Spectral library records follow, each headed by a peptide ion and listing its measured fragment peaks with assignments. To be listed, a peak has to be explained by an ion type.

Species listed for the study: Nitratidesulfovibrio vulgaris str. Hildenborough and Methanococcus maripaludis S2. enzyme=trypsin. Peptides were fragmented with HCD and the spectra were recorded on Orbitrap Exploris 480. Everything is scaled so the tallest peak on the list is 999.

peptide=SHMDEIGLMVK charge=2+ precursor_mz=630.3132
104.053 69 Imm-M
110.071 63 Imm-H
129.102 999 y1-H2O
130.087 74 y1-NH3
147.113 179 y1
197.104 76 a2
225.099 464 b2
246.182 89 y2
356.140 81 b3
377.222 60 y3
547.327 50 y5
586.795 91 y10^2
600.204 47 b5
770.314 89 b7
883.399 133 b8
904.483 130 y8
1014.444 67 b9
1018.505 608 y9-NH3
1035.523 261 y9
ID confidence: confident

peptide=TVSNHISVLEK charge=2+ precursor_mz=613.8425
110.072 221 Imm-H
129.102 750 y1-H2O
130.086 286 y1-NH3
147.113 527 y1
173.129 999 a2
201.124 359 b2
258.146 180 y2-H2O
276.157 152 y2
389.241 142 y3
413.247 128 y7^2
505.274 118 y9-NH3^2
511.267 121 a5
513.784 571 y9^2
539.258 221 b5
563.319 127 y10^2
575.342 283 y5
604.832 220 precursor-H2O^2
605.335 229 precursor-NH3^2
652.346 122 b6
688.426 238 y6
739.382 103 b7
820.427 149 b8-H2O
825.485 201 y7
939.532 99 y8
951.523 132 b9
1026.561 631 y9
1080.575 150 b10
ID confidence: confident